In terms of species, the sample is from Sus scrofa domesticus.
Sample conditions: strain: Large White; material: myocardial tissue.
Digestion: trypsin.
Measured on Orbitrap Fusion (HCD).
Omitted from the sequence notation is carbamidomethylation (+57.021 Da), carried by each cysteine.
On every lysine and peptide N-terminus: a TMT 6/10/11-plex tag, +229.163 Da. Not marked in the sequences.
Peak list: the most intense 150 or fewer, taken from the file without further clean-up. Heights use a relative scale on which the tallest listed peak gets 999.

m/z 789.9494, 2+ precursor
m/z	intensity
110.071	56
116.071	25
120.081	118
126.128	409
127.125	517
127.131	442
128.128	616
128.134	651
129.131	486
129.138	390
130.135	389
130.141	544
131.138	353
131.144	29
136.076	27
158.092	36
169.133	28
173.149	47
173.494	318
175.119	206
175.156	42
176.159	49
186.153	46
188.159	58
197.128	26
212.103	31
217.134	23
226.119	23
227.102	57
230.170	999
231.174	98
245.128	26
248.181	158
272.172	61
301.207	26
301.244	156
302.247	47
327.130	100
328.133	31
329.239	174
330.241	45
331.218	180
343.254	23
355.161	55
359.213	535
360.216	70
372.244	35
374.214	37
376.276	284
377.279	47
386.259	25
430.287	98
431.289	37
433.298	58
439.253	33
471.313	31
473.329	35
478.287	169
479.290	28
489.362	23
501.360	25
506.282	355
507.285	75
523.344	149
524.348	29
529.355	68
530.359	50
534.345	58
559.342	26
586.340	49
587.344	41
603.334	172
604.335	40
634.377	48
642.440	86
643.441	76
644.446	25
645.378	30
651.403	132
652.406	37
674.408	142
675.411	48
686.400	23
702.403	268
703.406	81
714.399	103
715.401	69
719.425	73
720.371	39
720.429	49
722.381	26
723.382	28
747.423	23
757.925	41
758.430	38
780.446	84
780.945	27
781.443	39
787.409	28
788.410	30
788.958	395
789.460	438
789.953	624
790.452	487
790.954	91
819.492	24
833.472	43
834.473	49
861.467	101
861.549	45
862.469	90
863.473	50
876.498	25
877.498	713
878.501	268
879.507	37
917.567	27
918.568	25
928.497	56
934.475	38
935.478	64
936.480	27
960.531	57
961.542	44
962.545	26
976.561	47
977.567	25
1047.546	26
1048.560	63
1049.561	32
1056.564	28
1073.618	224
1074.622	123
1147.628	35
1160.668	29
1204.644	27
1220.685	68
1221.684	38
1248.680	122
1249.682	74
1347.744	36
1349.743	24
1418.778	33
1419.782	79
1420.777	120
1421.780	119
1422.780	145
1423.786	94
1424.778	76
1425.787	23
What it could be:
1. EFPVPEQFK	0.99
Modified residues: only the fixed ones
Chemical formula: C70[13C]8H117N13[15N]2O19
Matched intensity: 67%
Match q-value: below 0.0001
Order not fixed by the main ion series: none
Ion assignments: 120.081 imm F, 126.128 reporter, 127.125 reporter, 127.131 reporter, 128.128 reporter, 128.134 reporter, 129.131 reporter, 129.138 reporter, 130.135 reporter, 130.141 reporter, 131.138 reporter, 131.144 reporter, 169.133 internal-PV-CO, 197.128 internal-PV, 217.134 internal-FP-CO, 227.102 internal-PE, 230.170 tag ion, 231.174 tag ion iso1, 245.128 internal-FP, 331.218 a1, 355.161 internal-PEQ, 359.213 b1, 360.216 b1 iso1, 376.276 y1, 377.279 y1 iso1, 439.253 y5++, 478.287 a2, 479.290 a2 iso1, 506.282 b2, 507.285 b2 iso1, 523.344 y2, 524.348 y2 iso1, 603.334 b3, 604.335 b3 iso1, 634.377 y3-NH3, 651.403 y3, 652.406 y3 iso1, 674.408 a4, 675.411 a4 iso1, 702.403 b4, 703.406 b4 iso1, 780.446 y4, 781.443 y4 iso1, 789.953 prec++, 790.452 prec++ iso1, 790.954 prec++ iso2, 877.498 y5, 878.501 y5 iso1, 879.507 y5 iso2, 928.497 b6, 976.561 y6, 977.567 y6 iso1, 1056.564 b7, 1073.618 y7, 1074.622 y7 iso1, 1220.685 y8, 1221.684 y8 iso1
Looks chimeric with: AAVDAGFVPNDMQVGQTGK (3+, m/z 788.42): 372.244 b2, 433.298 y2, 471.313 b3, 534.345 y3, 586.340 b4, 714.399 b6, 719.425 y5, 861.467 b7, 960.531 b8